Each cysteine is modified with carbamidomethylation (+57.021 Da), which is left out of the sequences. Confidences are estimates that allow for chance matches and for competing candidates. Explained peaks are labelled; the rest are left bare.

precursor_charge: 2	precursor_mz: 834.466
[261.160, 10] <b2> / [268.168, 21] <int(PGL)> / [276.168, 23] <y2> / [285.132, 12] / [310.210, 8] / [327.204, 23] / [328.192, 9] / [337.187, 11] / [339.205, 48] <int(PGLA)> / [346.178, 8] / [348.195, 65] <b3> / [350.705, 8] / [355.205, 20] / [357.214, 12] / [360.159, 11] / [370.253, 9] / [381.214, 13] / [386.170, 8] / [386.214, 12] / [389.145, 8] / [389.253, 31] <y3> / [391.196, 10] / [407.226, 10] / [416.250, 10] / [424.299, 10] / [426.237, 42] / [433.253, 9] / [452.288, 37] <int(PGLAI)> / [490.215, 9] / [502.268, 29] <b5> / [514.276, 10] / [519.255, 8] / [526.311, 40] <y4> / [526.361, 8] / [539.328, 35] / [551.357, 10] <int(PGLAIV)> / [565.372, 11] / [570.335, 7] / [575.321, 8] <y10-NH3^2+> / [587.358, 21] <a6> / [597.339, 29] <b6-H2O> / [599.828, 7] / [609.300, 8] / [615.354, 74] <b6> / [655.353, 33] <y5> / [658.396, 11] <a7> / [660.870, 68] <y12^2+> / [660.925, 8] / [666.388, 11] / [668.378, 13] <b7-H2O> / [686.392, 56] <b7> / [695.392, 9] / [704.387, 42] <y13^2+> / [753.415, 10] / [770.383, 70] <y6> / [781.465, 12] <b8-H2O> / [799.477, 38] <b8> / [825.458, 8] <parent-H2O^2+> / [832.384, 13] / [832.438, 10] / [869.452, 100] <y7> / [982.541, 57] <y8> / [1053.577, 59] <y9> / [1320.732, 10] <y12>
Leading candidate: LFSPGLAIVDEHLTR
Match confidence: 99%
Modifications: none | Elemental formula: C76H122N20O22 | Share of listed intensity explained: 71% | Backbone bonds with an ion: 11 of 14 | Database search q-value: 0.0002 | Species: Hordeum vulgare | Observed mass: 1666.917 Da | Order not fixed by the main ion series: L1-F2, P4-G5, T14-R15

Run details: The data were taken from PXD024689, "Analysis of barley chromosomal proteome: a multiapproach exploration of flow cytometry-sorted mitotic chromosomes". Sample source (organism): Hordeum vulgare. Recorded for this sample: strain: Morex. Protease: trypsin. The mass spectrometer was maXis.